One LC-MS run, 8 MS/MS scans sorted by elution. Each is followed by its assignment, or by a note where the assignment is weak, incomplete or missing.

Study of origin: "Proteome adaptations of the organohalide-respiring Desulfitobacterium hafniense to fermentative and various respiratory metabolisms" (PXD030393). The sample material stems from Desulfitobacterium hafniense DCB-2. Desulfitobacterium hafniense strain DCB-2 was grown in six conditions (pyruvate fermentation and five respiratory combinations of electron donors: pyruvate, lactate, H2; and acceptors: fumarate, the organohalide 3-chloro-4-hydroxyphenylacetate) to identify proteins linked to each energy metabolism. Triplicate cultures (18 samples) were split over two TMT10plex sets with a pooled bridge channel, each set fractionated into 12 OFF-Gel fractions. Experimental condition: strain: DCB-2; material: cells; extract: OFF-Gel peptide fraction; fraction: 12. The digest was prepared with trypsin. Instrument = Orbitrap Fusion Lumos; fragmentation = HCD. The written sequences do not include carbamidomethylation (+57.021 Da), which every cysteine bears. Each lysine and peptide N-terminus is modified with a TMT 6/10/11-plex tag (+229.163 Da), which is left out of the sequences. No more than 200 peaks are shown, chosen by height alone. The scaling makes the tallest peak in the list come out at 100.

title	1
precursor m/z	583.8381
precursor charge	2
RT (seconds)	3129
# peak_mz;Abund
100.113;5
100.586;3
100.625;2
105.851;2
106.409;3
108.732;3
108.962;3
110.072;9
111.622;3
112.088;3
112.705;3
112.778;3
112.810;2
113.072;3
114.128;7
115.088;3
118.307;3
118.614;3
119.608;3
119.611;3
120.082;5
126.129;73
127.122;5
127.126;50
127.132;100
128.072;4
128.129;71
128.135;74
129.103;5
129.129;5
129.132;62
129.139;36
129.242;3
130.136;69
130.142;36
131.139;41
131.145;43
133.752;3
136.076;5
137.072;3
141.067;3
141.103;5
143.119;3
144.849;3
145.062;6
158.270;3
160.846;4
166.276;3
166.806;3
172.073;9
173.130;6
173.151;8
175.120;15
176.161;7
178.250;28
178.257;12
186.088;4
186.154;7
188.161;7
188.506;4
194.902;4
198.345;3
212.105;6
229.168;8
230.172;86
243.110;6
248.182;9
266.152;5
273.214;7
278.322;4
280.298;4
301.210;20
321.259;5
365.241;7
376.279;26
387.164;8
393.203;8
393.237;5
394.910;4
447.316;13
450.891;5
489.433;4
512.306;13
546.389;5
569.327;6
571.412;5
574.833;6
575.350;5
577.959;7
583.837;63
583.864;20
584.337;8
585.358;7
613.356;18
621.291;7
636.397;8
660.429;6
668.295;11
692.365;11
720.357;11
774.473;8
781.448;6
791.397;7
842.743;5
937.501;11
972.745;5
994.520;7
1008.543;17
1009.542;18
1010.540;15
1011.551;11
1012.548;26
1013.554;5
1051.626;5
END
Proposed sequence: M(+31.99)NGGVAK [toss-up]
Fragment matches:
  127.132 reporter ion
  230.172 whole tag
  128.135 reporter ion
  126.129 reporter ion
  128.129 reporter ion
  130.136 reporter ion
  583.837 p^2
  129.132 reporter ion
  127.126 reporter ion
  131.145 reporter ion
  131.139 reporter ion
  130.142 reporter ion
  129.139 reporter ion
  376.279 y(1)
  447.316 y(2)
  720.357 b(5)
  692.365 a(5)
  393.203 b(1)
  584.337 p^2 13C
  774.473 y(6)
  791.397 b(6)
  621.291 b(4)
  660.429 y(5)
  574.833 p-H2O^2
  129.129 reporter ion
  546.389 y(3)
  127.122 reporter ion

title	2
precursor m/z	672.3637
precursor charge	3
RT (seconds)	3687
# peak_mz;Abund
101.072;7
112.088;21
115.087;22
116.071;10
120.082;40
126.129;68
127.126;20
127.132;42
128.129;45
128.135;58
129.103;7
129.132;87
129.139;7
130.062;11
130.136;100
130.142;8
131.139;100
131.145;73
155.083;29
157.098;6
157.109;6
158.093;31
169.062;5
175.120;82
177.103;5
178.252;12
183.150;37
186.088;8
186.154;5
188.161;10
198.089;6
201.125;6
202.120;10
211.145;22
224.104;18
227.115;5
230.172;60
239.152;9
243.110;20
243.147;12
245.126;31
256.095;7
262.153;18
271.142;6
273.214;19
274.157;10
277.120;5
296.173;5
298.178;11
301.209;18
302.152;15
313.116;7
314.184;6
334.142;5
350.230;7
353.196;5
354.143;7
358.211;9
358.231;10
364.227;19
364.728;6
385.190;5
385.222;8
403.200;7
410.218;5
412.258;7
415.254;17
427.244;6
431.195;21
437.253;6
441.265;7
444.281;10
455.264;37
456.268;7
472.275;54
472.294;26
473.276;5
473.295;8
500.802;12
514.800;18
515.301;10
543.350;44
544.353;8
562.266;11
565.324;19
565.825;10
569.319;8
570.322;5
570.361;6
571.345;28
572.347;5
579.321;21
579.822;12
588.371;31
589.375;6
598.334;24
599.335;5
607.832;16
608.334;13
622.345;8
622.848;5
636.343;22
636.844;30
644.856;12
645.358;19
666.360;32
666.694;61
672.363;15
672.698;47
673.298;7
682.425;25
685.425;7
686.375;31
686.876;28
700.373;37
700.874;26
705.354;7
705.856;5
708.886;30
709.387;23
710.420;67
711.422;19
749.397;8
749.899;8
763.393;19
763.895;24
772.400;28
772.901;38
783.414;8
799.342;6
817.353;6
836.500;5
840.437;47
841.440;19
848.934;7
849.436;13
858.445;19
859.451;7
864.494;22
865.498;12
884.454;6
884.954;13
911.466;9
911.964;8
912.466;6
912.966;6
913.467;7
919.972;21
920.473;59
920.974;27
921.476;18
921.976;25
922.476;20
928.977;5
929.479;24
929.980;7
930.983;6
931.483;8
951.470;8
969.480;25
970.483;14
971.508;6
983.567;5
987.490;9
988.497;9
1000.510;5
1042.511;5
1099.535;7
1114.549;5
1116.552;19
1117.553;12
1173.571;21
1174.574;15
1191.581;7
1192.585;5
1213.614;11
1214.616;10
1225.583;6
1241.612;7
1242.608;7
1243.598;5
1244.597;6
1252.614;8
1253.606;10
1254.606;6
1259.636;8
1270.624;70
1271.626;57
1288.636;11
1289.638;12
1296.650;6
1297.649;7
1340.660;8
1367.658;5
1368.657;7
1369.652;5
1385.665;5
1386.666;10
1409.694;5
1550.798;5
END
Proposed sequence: no peptide assigned

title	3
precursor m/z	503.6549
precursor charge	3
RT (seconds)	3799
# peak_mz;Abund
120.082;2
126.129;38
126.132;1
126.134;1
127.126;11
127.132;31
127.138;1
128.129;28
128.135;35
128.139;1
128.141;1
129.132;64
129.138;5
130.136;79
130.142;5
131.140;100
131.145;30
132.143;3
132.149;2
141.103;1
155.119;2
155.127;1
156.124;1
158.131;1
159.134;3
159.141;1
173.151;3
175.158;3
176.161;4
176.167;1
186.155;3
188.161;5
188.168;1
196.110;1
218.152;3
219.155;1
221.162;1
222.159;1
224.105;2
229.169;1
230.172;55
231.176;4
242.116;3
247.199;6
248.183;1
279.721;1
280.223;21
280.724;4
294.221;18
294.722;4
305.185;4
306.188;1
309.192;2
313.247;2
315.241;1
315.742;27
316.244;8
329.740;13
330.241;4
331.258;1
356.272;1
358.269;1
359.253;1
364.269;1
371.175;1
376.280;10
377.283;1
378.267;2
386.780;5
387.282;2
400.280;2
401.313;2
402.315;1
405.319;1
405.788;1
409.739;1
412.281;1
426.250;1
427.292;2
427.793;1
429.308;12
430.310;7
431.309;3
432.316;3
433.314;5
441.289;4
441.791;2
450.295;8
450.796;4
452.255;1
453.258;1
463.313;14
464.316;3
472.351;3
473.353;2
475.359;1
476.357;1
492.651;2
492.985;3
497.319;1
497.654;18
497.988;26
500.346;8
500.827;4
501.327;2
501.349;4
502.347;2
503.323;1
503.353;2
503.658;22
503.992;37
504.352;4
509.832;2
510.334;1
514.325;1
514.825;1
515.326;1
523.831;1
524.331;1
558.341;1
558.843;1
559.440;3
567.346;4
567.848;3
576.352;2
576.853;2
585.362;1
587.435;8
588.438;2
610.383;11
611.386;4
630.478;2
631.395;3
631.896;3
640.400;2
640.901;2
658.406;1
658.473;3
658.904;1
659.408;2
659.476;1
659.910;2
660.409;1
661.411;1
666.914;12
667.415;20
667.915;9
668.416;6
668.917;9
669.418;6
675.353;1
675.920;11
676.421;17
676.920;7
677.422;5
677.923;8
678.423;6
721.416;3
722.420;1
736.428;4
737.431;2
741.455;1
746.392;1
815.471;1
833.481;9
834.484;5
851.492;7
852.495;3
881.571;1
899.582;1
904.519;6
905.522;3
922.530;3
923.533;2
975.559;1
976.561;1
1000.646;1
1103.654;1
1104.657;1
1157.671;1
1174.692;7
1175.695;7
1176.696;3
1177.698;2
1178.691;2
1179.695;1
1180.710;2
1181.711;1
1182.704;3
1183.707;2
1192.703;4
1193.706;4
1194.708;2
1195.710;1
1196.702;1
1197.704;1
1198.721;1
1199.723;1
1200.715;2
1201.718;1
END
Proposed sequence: KAP(+15.99)QFSK [toss-up]
Fragment matches:
  131.140 reporter ion
  130.136 reporter ion
  129.132 reporter ion
  230.172 whole tag
  126.129 reporter ion
  503.992 p^3 13C
  128.135 reporter ion
  127.132 reporter ion
  131.145 reporter ion
  128.129 reporter ion
  497.988 p-H2O^3 13C
  503.658 p^3
  497.654 p-H2O^3
  294.221 b(1)^2
  463.313 y(2)
  329.740 b(2)^2
  127.126 reporter ion
  610.383 y(3)
  376.280 y(1)
  833.481 y(5)-H2O
  587.435 b(1)
  450.295 b(4)^2
  851.492 y(5)
  904.519 y(6)-H2O
  129.138 reporter ion
  834.484 y(5)-H2O 13C
  130.142 reporter ion
  330.241 b(2)^2 13C
  294.722 b(1)^2 13C
  441.289 b(4)-H2O^2
  231.176 whole tag 13C
  567.346 b(6)^2
  611.386 y(3) 13C
  450.796 b(4)^2 13C
  852.495 y(5) 13C
  658.473 b(2)
  922.530 y(6)
  567.848 b(6)^2 13C
  905.522 y(6)-H2O 13C
  721.416 y(4)-NH3
  132.143 reporter ion 13C
  464.316 y(2) 13C
  559.440 a(1)
  120.082 immonium F
  441.791 b(4)-H2O^2 13C
  630.478 a(2)
  588.438 b(1) 13C
  132.149 reporter ion 13C
  923.533 y(6) 13C
  377.283 y(1) 13C
  514.825 b(5)-H2O^2
  722.420 y(4)-NH3 13C
  515.326 b(5)-H2O^2 13C
  523.831 b(5)^2
  524.331 b(5)^2 13C
  558.341 b(6)-H2O^2
  659.476 b(2) 13C
  126.134 reporter ion
  126.132 reporter ion
  128.141 reporter ion
  359.253 y(1)-NH3
  899.582 b(4)
  881.571 b(4)-H2O
  358.269 y(1)-H2O
  558.843 b(6)-H2O^2 13C
  128.139 reporter ion
  127.138 reporter ion
  426.250 y(5)^2

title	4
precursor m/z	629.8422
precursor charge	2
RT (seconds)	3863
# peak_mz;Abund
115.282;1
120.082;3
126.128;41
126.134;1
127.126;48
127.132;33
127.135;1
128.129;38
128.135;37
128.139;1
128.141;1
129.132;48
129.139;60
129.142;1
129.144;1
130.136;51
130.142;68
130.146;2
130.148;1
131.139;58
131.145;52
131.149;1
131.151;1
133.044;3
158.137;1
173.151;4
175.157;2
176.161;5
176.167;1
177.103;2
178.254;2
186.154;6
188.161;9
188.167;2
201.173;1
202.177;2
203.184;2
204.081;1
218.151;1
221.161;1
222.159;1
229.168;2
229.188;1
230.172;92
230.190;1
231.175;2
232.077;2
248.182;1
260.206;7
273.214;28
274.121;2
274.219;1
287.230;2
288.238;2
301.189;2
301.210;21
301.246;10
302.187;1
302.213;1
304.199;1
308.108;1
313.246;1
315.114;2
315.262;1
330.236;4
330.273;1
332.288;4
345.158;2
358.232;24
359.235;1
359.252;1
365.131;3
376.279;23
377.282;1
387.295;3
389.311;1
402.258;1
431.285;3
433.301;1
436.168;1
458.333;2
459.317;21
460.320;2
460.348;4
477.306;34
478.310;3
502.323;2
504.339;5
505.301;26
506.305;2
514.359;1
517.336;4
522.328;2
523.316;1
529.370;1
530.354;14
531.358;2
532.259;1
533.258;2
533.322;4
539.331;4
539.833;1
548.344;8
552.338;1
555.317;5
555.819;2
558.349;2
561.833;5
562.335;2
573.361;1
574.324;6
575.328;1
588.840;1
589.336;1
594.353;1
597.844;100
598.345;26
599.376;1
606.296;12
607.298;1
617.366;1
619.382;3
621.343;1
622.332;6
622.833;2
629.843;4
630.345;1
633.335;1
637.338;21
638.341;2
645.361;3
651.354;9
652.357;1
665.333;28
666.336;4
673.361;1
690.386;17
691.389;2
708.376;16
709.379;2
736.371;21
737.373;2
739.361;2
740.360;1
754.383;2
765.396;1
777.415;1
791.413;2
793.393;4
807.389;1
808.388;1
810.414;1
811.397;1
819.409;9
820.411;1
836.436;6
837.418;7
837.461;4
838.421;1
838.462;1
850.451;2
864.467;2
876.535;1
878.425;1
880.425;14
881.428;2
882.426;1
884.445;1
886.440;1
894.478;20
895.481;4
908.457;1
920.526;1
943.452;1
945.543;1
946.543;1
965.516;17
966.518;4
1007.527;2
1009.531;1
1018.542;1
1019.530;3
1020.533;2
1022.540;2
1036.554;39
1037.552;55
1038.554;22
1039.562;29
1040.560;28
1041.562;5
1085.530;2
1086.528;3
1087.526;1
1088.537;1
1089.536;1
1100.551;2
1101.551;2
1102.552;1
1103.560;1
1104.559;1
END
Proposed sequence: AGFCAM(+15.99)K [near certain]
Monoisotopic mass: 1257.6615 Da | Bond coverage: 6 of 6
Fragment matches:
  597.844 p-CH4SO^2
  230.172 whole tag
  130.142 reporter ion
  129.139 reporter ion
  131.139 reporter ion
  131.145 reporter ion
  130.136 reporter ion
  127.126 reporter ion
  129.132 reporter ion
  126.128 reporter ion
  128.129 reporter ion
  128.135 reporter ion
  477.306 a(3)
  127.132 reporter ion
  273.214 a(1)
  665.333 b(4)
  505.301 b(3)
  598.345 p-CH4SO^2 13C
  358.232 b(2)
  376.279 y(1)
  301.210 b(1)
  637.338 a(4)
  736.371 b(5)
  459.317 y(2)-CH4SO
  894.478 y(6)-CH4SO
  690.386 y(4)-CH4SO
  708.376 a(5)
  530.354 y(3)-CH4SO
  819.409 b(6)-CH4SO
  629.843 p^2
  330.236 a(2)
  837.461 y(5)-CH4SO
  895.481 y(6)-CH4SO 13C
  666.336 b(4) 13C
  133.044 immonium C(cam)
  120.082 immonium F
  365.131 int. GFC
  478.310 a(3) 13C
  231.175 whole tag 13C
  709.379 a(5) 13C
  638.341 a(4) 13C
  737.373 b(5) 13C
  506.305 b(3) 13C
  691.389 y(4)-CH4SO 13C
  460.320 y(2)-CH4SO 13C
  130.146 reporter ion
  754.383 y(4)
  531.358 y(3)-CH4SO 13C
  377.282 y(1) 13C
  130.148 reporter ion
  820.411 b(6)-CH4SO 13C
  129.144 reporter ion
  129.142 reporter ion
  630.345 p^2 13C
  436.168 int. GFCA
  274.219 a(1) 13C
  131.151 reporter ion
  359.235 b(2) 13C
  128.139 reporter ion
  594.353 y(3)
  523.316 y(2)
  359.252 y(1)-NH3
  302.213 b(1) 13C
  838.462 y(5)-CH4SO 13C
  131.149 reporter ion
  126.134 reporter ion
  127.135 reporter ion
  128.141 reporter ion

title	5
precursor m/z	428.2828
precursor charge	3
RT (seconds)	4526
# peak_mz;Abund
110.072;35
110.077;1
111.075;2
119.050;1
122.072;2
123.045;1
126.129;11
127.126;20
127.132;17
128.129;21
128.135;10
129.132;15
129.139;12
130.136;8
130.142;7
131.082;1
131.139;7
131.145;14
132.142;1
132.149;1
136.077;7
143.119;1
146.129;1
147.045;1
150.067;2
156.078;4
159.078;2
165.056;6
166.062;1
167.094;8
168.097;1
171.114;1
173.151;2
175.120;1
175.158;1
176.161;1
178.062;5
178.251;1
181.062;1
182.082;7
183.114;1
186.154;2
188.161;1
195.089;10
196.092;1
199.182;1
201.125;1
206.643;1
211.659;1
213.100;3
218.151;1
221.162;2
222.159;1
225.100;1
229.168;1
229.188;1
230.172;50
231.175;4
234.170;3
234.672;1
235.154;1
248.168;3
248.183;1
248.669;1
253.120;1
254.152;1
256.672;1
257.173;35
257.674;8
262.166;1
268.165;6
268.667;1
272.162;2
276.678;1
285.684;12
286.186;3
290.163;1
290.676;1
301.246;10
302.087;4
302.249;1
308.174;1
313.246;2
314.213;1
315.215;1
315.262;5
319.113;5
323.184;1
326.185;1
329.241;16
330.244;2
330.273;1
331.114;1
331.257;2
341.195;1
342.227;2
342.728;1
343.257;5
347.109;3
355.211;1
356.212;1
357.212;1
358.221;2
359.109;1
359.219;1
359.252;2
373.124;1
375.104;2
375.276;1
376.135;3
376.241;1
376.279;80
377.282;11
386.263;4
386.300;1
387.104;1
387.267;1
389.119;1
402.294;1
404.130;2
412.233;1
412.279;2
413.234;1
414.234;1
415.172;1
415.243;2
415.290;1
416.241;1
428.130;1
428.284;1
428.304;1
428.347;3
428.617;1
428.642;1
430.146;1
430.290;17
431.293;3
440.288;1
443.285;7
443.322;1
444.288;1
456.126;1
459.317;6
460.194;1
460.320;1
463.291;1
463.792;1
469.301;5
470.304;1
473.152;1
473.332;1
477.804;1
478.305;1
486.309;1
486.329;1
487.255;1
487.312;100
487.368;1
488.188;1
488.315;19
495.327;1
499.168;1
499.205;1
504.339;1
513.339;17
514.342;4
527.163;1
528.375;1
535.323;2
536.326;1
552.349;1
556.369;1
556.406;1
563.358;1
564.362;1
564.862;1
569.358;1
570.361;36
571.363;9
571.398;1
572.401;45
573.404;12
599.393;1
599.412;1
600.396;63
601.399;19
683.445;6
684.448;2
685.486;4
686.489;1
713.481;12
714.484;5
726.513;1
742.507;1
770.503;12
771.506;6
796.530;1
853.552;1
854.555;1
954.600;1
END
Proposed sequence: VTGLLGHK [near certain]
Monoisotopic mass: 1281.8175 Da | Bond coverage: 7 of 7
Fragment matches:
  487.312 b(3)
  376.279 y(1)
  600.396 b(4)
  230.172 whole tag
  572.401 a(4)
  570.361 y(3)
  110.072 immonium H
  257.173 y(2)^2
  128.129 reporter ion
  127.126 reporter ion
  601.399 b(4) 13C
  488.315 b(3) 13C
  127.132 reporter ion
  513.339 y(2)
  430.290 b(2)
  329.241 b(1)
  129.132 reporter ion
  131.145 reporter ion
  573.404 a(4) 13C
  713.481 b(5)
  285.684 y(3)^2
  770.503 b(6)
  129.139 reporter ion
  126.129 reporter ion
  377.282 y(1) 13C
  128.135 reporter ion
  301.246 a(1)
  195.089 int. GH
  571.363 y(3) 13C
  167.094 int. GH-CO
  130.136 reporter ion
  257.674 y(2)^2 13C
  131.139 reporter ion
  130.142 reporter ion
  459.317 a(3)
  683.445 y(4)
  771.506 b(6) 13C
  469.301 b(3)-H2O
  714.484 b(5) 13C
  514.342 y(2) 13C
  685.486 a(5)
  231.175 whole tag 13C
  286.186 y(3)^2 13C
  431.293 b(2) 13C
  412.279 b(2)-H2O
  684.448 y(4) 13C
  342.227 y(4)^2
  330.244 b(1) 13C
  359.252 y(1)-NH3
  111.075 immonium H 13C
  272.162 int. TGL
  159.078 int. TG
  402.294 a(2)
  686.489 a(5) 13C
  143.119 int. GL-CO
  302.249 a(1) 13C
  460.320 a(3) 13C
  131.082 int. TG-CO
  470.304 b(3)-H2O 13C
  308.174 int. LGH
  428.617 p^3 13C
  342.728 y(4)^2 13C
  495.327 y(2)-H2O
  853.552 y(6)
  552.349 y(3)-H2O
  428.284 p^3
  171.114 int. GL
  254.152 int. TGL-H2O
  742.507 a(6)
  477.804 y(7)^2
  196.092 int. GH 13C
  954.600 y(7)
  168.097 int. GH-CO 13C
  796.530 y(5)
  132.142 reporter ion 13C
  132.149 reporter ion 13C
  478.305 y(7)^2 13C
  854.555 y(6) 13C

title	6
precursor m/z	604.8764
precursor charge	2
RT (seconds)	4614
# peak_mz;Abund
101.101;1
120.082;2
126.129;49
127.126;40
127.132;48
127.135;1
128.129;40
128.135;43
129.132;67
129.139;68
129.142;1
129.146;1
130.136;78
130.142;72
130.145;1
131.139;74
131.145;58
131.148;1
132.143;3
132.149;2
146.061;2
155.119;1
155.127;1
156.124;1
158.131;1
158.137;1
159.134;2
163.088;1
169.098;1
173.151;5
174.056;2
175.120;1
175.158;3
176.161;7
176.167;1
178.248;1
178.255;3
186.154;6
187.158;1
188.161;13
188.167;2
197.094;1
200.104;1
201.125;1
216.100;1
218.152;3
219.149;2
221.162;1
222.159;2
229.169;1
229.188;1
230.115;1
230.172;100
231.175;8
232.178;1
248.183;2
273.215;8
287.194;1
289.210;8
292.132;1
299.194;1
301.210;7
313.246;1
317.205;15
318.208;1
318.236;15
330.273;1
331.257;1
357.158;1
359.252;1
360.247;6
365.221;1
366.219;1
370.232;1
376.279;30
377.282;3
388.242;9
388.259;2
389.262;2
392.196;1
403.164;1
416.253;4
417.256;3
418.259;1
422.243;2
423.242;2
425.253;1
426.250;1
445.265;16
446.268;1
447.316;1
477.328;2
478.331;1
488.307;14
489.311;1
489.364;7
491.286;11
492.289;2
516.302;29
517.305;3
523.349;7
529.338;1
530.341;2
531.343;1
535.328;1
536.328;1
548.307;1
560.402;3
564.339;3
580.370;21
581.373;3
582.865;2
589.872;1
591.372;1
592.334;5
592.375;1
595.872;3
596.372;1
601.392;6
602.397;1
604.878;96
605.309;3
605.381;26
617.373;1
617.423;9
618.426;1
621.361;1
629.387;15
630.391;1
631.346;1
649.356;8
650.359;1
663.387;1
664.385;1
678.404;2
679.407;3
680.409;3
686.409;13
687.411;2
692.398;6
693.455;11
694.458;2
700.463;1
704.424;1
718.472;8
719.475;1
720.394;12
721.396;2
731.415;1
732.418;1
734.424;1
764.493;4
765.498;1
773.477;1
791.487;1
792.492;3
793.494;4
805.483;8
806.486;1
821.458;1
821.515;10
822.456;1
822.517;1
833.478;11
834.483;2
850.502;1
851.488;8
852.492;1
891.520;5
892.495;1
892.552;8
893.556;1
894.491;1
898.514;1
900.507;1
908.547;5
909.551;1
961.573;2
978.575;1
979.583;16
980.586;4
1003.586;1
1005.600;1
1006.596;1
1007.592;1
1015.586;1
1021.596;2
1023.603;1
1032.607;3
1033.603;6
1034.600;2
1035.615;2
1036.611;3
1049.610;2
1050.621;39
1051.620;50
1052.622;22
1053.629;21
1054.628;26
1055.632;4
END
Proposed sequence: SAGALGFK [near certain]
Monoisotopic mass: 1207.7331 Da | Bond coverage: 7 of 7
Fragment matches:
  230.172 whole tag
  604.878 p^2
  130.136 reporter ion
  131.139 reporter ion
  130.142 reporter ion
  129.139 reporter ion
  129.132 reporter ion
  131.145 reporter ion
  126.129 reporter ion
  127.132 reporter ion
  128.135 reporter ion
  128.129 reporter ion
  127.126 reporter ion
  376.279 y(1)
  516.302 b(4)
  605.381 p^2 13C
  580.370 y(3)
  445.265 b(3)
  317.205 b(1)
  629.387 b(5)
  488.307 a(4)
  686.409 b(6)
  693.455 y(4)
  833.478 b(7)
  821.515 y(6)
  388.242 b(2)
  892.552 y(7)
  231.175 whole tag 13C
  289.210 a(1)
  805.483 a(7)
  523.349 y(2)
  360.247 a(2)
  601.392 a(5)
  764.493 y(5)
  595.872 p-H2O^2
  517.305 b(4) 13C
  132.143 reporter ion 13C
  581.373 y(3) 13C
  377.282 y(1) 13C
  694.458 y(4) 13C
  834.483 b(7) 13C
  120.082 immonium F
  687.411 b(6) 13C
  132.149 reporter ion 13C
  893.556 y(7) 13C
  806.486 a(7) 13C
  822.517 y(6) 13C
  489.311 a(4) 13C
  129.142 reporter ion
  131.148 reporter ion
  200.104 int. AGA
  630.391 b(5) 13C
  318.208 b(1) 13C
  370.232 b(2)-H2O
  232.178 whole tag 13C2
  130.145 reporter ion
  359.252 y(1)-NH3
  765.498 y(5) 13C
  446.268 b(3) 13C
  602.397 a(5) 13C
  596.372 p-H2O^2 13C
  127.135 reporter ion

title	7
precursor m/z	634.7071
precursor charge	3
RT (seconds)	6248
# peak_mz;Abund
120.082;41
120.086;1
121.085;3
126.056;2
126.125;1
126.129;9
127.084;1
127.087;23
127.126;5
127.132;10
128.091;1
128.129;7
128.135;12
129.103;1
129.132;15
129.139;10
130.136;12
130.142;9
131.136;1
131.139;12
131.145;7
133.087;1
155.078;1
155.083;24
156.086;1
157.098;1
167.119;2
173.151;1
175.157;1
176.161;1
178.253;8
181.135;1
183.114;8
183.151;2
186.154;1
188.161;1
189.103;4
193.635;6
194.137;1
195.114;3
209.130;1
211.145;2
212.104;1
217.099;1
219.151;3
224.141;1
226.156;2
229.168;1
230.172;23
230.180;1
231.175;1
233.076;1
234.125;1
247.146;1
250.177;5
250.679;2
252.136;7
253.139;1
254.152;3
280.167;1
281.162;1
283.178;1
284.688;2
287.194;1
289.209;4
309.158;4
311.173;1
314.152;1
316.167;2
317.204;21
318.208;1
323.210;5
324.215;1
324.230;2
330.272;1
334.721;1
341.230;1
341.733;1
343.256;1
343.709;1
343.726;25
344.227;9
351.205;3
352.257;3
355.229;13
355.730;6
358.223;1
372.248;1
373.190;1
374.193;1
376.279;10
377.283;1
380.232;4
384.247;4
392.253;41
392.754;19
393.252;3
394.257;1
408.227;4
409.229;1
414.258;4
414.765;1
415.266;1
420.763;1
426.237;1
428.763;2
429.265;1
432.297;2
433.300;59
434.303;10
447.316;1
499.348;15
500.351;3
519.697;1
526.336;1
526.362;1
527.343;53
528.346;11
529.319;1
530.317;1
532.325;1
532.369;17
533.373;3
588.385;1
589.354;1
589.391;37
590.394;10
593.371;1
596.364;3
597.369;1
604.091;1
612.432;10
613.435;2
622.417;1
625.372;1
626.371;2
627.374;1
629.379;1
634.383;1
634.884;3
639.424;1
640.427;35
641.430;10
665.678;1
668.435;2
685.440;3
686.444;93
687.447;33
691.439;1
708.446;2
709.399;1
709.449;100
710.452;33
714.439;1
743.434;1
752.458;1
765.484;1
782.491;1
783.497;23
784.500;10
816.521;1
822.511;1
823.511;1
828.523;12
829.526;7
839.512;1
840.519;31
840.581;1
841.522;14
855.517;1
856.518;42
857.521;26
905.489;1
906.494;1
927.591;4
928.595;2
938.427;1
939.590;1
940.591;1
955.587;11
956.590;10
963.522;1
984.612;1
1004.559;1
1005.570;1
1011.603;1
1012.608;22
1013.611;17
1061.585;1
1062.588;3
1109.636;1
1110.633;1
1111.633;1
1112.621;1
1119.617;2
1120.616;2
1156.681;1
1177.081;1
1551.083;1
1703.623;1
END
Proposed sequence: unknown

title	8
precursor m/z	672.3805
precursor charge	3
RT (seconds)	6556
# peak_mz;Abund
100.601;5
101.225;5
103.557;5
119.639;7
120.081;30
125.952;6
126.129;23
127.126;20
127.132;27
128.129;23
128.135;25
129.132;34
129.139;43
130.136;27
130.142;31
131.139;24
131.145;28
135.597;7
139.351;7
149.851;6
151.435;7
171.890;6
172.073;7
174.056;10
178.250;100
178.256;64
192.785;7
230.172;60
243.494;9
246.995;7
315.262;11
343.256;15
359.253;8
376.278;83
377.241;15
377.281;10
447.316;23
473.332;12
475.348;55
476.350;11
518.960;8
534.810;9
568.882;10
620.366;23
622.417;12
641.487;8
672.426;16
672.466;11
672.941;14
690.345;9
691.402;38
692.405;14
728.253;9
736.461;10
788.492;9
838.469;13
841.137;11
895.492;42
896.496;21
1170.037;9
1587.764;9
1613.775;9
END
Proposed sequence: ISW(+3.99)AFGVNGNNFVK [very likely]
Monoisotopic mass: 2014.1042 Da | Bond coverage: 9 of 13
Fragment matches:
  376.278 y(1)
  230.172 whole tag
  475.348 y(2)
  129.139 reporter ion
  895.492 b(6)
  691.402 b(4)
  129.132 reporter ion
  130.142 reporter ion
  120.081 immonium F
  131.145 reporter ion
  130.136 reporter ion
  127.132 reporter ion
  128.135 reporter ion
  131.139 reporter ion
  620.366 b(3)
  126.129 reporter ion
  128.129 reporter ion
  896.496 b(6) 13C
  127.126 reporter ion
  343.256 b(1)
  692.405 b(4) 13C
  838.469 b(5)
  622.417 y(3)
  476.350 y(2) 13C
  315.262 a(1)
  736.461 y(4)
  377.281 y(1) 13C
  359.253 y(1)-NH3
  172.073 int. NG